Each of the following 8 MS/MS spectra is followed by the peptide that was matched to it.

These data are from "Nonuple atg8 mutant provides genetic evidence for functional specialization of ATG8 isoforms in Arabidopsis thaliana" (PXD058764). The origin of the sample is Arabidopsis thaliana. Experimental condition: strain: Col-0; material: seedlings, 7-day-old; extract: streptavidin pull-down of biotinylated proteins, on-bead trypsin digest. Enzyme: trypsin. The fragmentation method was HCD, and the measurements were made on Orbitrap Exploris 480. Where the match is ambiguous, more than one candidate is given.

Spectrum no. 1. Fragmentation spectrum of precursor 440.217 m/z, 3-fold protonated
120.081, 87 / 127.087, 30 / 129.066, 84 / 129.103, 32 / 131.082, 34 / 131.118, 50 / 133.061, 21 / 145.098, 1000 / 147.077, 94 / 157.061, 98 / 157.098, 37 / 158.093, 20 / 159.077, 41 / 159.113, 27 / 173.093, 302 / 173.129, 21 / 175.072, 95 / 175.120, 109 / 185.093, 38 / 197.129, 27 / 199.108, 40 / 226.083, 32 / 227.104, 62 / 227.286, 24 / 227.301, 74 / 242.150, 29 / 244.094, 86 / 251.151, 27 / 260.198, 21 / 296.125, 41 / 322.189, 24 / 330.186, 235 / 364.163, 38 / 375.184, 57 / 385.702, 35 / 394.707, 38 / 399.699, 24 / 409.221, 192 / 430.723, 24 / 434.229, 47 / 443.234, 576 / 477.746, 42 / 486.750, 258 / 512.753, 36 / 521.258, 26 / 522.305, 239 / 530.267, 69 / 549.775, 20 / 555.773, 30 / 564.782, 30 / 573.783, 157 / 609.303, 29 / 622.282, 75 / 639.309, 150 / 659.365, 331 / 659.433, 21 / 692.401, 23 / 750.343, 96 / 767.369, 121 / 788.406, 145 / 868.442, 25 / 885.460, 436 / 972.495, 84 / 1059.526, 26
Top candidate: TASSSPEHLSFR
Estimated confidence: 99%
Elemental formula: C56H87N17O20
Calculated monoisotopic mass: 1317.6313 Da
Intensity explained: 80%
Marked peaks: 120.081 -> imm. F, 131.082 -> int(AS-CO), 145.098 -> a2, 147.077 -> int(SS-CO), 157.061 -> int(SS-H2O), 157.098 -> int(SP-CO), 158.093 -> y1-NH3, 159.077 -> int(AS), 173.093 -> b2, 175.072 -> int(SS), 175.120 -> y1, 185.093 -> int(SP), 199.108 -> int(PE-CO), 227.104 -> int(PE), 251.151 -> int(HL), 322.189 -> y2, 330.186 -> y5++, 364.163 -> int(PEH), 385.702 -> y6-H2O++, 394.707 -> y6++, 409.221 -> y3, 434.229 -> y7-H2O++, 443.234 -> y7++, 477.746 -> y8-H2O++, 486.750 -> y8++, 521.258 -> y9-H2O++, 522.305 -> y4, 530.267 -> y9++, 564.782 -> y10-H2O++, 573.783 -> y10++, 609.303 -> y11++, 659.365 -> y5, 788.406 -> y6, 868.442 -> y7-NH3, 885.460 -> y7, 972.495 -> y8, 1059.526 -> y9

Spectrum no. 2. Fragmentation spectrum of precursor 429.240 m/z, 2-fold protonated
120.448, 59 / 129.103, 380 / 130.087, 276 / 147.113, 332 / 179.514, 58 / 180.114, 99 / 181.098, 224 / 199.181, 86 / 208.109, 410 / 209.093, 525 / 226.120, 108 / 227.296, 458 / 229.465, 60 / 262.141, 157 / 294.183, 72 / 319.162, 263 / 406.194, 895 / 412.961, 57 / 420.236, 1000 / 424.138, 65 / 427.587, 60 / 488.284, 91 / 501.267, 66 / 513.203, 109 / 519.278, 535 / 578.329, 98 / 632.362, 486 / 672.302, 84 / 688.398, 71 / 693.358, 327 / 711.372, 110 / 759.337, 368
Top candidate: QPILSGDK
Estimated confidence: 99%
Elemental formula: C37H64N10O13
Calculated monoisotopic mass: 856.4654 Da
Intensity explained: 75%
Marked peaks: 129.103 -> y1-H2O, 130.087 -> y1-NH3, 147.113 -> y1, 208.109 -> b2-H2O, 209.093 -> b2-NH3, 226.120 -> b2, 262.141 -> y2, 319.162 -> y3, 406.194 -> y4, 420.236 -> parent-H2O++, 501.267 -> y5-H2O, 519.278 -> y5, 578.329 -> b6-H2O, 632.362 -> y6, 693.358 -> b7-H2O, 711.372 -> b7

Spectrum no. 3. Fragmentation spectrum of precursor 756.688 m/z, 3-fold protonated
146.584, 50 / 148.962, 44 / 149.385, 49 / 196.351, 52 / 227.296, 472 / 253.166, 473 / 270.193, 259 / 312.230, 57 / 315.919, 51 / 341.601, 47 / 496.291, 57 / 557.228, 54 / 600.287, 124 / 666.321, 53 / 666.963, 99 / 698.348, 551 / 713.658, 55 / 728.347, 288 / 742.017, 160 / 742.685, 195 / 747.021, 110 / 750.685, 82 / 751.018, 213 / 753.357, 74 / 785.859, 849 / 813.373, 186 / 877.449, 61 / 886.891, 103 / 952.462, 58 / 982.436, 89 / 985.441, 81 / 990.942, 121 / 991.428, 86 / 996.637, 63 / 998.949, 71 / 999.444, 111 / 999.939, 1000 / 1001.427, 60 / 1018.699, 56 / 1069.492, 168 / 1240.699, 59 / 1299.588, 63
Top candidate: LRPESDDRTESTQSSYSGPR
Estimated confidence: 90%
Elemental formula: C91H146N30O38
Calculated monoisotopic mass: 2267.0414 Da
Intensity explained: 72%
Marked peaks: 253.166 -> b2-NH3, 270.193 -> b2, 496.291 -> b4, 600.287 -> b10++, 666.321 -> y6, 666.963 -> y18+++, 698.348 -> b6, 728.347 -> y13++, 750.685 -> parent-H2O+++, 751.018 -> parent-NH3+++, 753.357 -> y7, 785.859 -> y14++, 813.373 -> b7, 886.891 -> y16++, 990.942 -> y18-H2O++, 991.428 -> y18-NH3++, 998.949 -> b18++, 999.444 -> b18++ M+1, 999.939 -> y18++, 1069.492 -> y10, 1299.588 -> y12

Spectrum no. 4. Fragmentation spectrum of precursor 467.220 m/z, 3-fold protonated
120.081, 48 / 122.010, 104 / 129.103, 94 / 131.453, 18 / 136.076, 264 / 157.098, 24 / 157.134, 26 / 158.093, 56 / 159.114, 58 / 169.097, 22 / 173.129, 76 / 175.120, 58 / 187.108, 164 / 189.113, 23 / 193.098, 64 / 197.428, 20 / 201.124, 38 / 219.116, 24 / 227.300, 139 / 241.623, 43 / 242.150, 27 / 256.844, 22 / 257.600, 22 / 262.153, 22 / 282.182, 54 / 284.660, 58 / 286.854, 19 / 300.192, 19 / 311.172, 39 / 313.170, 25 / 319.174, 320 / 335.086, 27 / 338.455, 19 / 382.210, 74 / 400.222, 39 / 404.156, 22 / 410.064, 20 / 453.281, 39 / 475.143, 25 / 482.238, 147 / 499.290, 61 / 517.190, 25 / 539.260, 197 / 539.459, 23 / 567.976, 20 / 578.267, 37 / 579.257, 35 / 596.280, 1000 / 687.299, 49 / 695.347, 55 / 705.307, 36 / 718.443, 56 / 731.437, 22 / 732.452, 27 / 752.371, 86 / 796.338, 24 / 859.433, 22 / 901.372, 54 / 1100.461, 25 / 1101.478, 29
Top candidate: VSLAGAC(mmts)GVGGYGSR
Estimated confidence: 99%
Elemental formula: C57H94N18O19S2
Calculated monoisotopic mass: 1398.6384 Da
Intensity explained: 73%
Protein match: Keratin, type II cytoskeletal 5 (KRT5, P13647)
Protein positions: 49-63
Marked peaks: 129.103 -> int(GV-CO), 136.076 -> imm. Y, 157.098 -> int(GV), 158.093 -> y1-NH3, 159.114 -> a2, 169.097 -> b2-H2O, 173.129 -> int(SL-CO), 175.120 -> y1, 187.108 -> b2, 201.124 -> int(SL), 241.623 -> y4++, 242.150 -> int(LAG), 262.153 -> y2, 282.182 -> b3-H2O, 300.192 -> b3, 319.174 -> y3, 335.086 -> int(GAC(mmts)G), 482.238 -> y4, 499.290 -> b6, 539.260 -> y5, 578.267 -> y6-H2O, 579.257 -> y6-NH3, 596.280 -> y6, 687.299 -> b8-H2O, 695.347 -> y7, 705.307 -> b8, 752.371 -> y8, 901.372 -> y9, 1100.461 -> y12

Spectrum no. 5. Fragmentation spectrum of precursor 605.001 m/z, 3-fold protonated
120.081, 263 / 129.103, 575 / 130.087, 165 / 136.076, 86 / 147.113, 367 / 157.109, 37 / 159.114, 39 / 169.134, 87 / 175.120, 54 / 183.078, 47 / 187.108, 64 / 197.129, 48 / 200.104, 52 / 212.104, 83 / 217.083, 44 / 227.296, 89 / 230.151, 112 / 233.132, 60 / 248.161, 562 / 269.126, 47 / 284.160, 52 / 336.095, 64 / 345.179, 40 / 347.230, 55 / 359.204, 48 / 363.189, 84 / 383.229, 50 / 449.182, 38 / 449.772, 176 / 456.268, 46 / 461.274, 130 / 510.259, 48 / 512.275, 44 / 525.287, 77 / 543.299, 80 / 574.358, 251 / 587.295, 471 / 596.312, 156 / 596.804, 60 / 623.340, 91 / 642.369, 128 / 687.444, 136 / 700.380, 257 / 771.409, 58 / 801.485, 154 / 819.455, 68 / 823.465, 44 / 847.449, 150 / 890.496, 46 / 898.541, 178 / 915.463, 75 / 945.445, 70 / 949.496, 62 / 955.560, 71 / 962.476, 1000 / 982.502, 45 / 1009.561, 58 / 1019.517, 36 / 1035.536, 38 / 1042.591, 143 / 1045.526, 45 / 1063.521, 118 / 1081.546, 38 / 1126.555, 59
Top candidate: KMPVSVESGPNILNSLK
Estimated confidence: 99%
Elemental formula: C79H137N21O25S
Calculated monoisotopic mass: 1811.9815 Da
Intensity explained: 39%
Marked peaks: 129.103 -> y1-H2O, 130.087 -> y1-NH3, 147.113 -> y1, 269.126 -> int(GPN), 284.160 -> int(PVS), 347.230 -> y3, 383.229 -> int(PVSV), 449.772 -> y8++, 456.268 -> b4, 461.274 -> y4, 512.275 -> int(PVSVE), 525.287 -> b5-H2O, 543.299 -> b5, 574.358 -> y5, 642.369 -> b6, 687.444 -> y6, 771.409 -> b7, 801.485 -> y7, 898.541 -> y8, 915.463 -> b9, 955.560 -> y9, 1042.591 -> y10, 1126.555 -> b11

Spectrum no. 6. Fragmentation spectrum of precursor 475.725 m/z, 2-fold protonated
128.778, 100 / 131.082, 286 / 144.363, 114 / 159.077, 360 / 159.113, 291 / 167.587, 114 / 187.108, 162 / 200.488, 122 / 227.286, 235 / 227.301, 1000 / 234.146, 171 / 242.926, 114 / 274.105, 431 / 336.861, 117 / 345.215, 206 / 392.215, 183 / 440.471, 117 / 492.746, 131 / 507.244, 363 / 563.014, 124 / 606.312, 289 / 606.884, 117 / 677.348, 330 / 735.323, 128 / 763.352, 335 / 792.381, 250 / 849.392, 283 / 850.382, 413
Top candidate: TGDAVDGTSK
Estimated confidence: 99%
Elemental formula: C37H63N11O18
Calculated monoisotopic mass: 949.4353 Da
Intensity explained: 43%
Marked peaks: 131.082 -> a2, 159.077 -> b2, 234.146 -> y2, 274.105 -> b3, 392.215 -> y4, 507.244 -> y5, 606.312 -> y6, 677.348 -> y7, 792.381 -> y8, 849.392 -> y9

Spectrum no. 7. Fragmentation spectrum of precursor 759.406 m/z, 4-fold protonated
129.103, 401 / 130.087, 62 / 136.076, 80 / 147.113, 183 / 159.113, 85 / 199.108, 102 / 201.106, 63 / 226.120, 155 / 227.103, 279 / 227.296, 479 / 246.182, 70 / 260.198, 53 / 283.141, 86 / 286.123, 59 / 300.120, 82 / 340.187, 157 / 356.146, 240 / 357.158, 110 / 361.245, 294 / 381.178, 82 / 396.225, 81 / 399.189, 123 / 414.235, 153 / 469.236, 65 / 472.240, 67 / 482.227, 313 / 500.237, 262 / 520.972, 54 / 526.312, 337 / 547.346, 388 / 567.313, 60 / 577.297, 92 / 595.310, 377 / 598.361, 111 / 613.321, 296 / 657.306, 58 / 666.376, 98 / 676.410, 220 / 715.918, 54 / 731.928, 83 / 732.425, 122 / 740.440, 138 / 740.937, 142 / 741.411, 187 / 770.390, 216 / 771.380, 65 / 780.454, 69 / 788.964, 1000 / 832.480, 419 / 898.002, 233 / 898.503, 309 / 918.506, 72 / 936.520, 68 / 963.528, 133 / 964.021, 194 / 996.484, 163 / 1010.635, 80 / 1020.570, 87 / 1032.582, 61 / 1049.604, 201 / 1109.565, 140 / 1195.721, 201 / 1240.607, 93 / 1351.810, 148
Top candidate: GDKLPMGAPELMMSPQGVGQGVLRPELVK
Estimated confidence: 90%
Elemental formula: C132H224N36O39S3
Calculated monoisotopic mass: 3033.5814 Da
Intensity explained: 59%
Marked peaks: 129.103 -> y1-H2O, 130.087 -> y1-NH3, 147.113 -> y1, 199.108 -> b4-NH3++, 226.120 -> int(PQ), 227.103 -> int(PE), 246.182 -> y2, 283.141 -> b3-H2O, 286.123 -> int(PMG), 340.187 -> int(PEL), 357.158 -> int(PMGA), 396.225 -> b4-H2O, 414.235 -> b4, 526.312 -> y15+++, 598.361 -> y11++, 676.410 -> y13++, 731.928 -> y14-NH3++, 732.425 -> y14-NH3++ M+1, 740.440 -> y14++, 740.937 -> y14++ M+1, 770.390 -> b8, 780.454 -> y15-NH3++, 788.964 -> y15++, 832.480 -> y16++, 898.002 -> y17++, 898.503 -> y17++ M+1, 963.528 -> y18++, 964.021 -> y18++ M+1, 996.484 -> b10, 1010.635 -> y9, 1109.565 -> b11, 1195.721 -> y11, 1240.607 -> b12, 1351.810 -> y13

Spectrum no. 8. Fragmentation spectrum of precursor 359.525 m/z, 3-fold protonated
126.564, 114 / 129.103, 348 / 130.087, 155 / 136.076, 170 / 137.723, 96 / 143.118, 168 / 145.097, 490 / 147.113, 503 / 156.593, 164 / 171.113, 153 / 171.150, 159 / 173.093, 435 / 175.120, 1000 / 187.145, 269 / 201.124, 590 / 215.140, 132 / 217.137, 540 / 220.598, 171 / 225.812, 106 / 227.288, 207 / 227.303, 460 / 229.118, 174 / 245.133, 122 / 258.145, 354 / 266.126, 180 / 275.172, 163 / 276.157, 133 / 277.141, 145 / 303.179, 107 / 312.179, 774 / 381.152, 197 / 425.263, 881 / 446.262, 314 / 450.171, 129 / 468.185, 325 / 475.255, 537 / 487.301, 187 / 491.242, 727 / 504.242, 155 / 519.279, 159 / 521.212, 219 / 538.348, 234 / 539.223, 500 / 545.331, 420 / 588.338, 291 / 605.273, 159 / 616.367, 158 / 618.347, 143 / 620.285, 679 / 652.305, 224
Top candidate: HQDSALIHR
Estimated confidence: 99%
Elemental formula: C45H73N17O14
Calculated monoisotopic mass: 1075.5523 Da
Intensity explained: 32%
Marked peaks: 156.593 -> y2++, 175.120 -> y1, 266.126 -> b2, 312.179 -> y2, 381.152 -> b3, 425.263 -> y3, 450.171 -> b4-H2O, 468.185 -> b4, 521.212 -> b5-H2O, 538.348 -> y4, 539.223 -> b5, 652.305 -> b6